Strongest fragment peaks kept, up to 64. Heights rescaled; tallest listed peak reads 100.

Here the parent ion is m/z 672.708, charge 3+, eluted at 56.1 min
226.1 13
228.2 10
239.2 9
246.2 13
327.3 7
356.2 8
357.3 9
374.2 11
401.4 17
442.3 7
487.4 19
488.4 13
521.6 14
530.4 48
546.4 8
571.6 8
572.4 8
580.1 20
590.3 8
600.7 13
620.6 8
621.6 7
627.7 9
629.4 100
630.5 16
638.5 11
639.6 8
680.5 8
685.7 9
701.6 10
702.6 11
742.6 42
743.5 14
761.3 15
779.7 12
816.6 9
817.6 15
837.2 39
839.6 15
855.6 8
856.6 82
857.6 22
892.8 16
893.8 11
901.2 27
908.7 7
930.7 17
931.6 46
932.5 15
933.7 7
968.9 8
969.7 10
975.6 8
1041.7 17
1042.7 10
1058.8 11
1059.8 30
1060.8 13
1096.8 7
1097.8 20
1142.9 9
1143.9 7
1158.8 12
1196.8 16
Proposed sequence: TNKDSNTLTK(cam)NIVEILR
Estimated confidence: more likely than not, 75%
Fragment matches:
327.3	b(3)-17
401.4	y(3)
442.3	b(4)-17
521.6	y(8)^2
530.4	y(4)
546.4	b(5)
629.4	y(5)
630.5	y(5) M+1
742.6	y(6)
743.5	y(6) M+1
761.3	b(7)
779.7	y(13)^2
837.2	y(14)^2
839.6	y(7)-17
856.6	y(7)
857.6	y(7) M+1
901.2	y(15)^2
975.6	b(9)
1041.7	y(8)
1042.7	y(8) M+1

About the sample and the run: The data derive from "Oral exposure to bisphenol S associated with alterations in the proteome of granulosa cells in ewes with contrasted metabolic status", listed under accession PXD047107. The sample was prepared from Ovis aries. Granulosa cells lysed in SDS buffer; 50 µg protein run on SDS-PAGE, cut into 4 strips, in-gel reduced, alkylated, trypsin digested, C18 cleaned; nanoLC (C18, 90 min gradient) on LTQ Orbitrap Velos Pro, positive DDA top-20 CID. Conditions of this sample: strain: Ile-de-France; material: granulosa cells from preovulatory follicles; fraction: gel band 3. Digestion: trypsin. The experiment used LTQ Orbitrap Velos as its mass spectrometer. Fragment masses are of low resolution, good to about 0.5 m/z.